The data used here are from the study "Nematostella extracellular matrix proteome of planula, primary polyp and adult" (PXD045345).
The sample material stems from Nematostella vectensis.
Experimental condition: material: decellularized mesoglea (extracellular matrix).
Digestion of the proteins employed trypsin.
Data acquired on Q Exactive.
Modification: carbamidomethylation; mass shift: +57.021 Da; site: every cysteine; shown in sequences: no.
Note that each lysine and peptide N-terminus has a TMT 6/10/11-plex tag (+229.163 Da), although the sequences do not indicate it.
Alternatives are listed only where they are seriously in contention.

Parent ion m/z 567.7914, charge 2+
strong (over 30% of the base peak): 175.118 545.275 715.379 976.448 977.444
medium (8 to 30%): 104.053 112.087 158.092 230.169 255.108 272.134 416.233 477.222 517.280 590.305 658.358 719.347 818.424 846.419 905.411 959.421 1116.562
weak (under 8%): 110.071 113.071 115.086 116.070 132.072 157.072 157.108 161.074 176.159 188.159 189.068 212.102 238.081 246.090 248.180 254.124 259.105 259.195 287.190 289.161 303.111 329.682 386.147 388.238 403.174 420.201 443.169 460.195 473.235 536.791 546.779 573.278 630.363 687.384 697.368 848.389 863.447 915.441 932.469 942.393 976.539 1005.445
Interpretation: GEEIGMNR, probability 0.99
PTMs: only the fixed ones; Elemental formula: C43[13C]4H80N13[15N]O16S; Monoisotopic mass: 1133.5702 Da; Mass error: -1.7 ppm; Bond coverage: 7 of 7; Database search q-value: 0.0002; Protein: Beta-sarcoglycan (NEMVEDRAFT_v1g242600, A7S3G6); Residues the ladder does not order: none
Ions assigned: 104.053: Imm-M | 112.087: Imm-R-NH3 | 157.108: y1-H2O | 158.092: y1-NH3 | 161.074: int(GM-CO) | 175.118: y1 | 189.068: int(GM) | 230.169: tag ion | 246.090: int(MN) | 259.195: a1 | 272.134: y2-NH3 | 287.190: b1 | 289.161: y2 | 303.111: int(GMN) | 388.238: a2 | 403.174: y3-NH3 | 416.233: b2 | 420.201: y3 | 460.195: y4-NH3 | 477.222: y4 | 517.280: a3 | 545.275: b3 | 573.278: y5-NH3 | 590.305: y5 | 630.363: a4 | 658.358: b4 | 687.384: a5 | 697.368: b5-H2O | 715.379: b5 | 719.347: y6 | 818.424: a6 | 846.419: b6 | 848.389: y7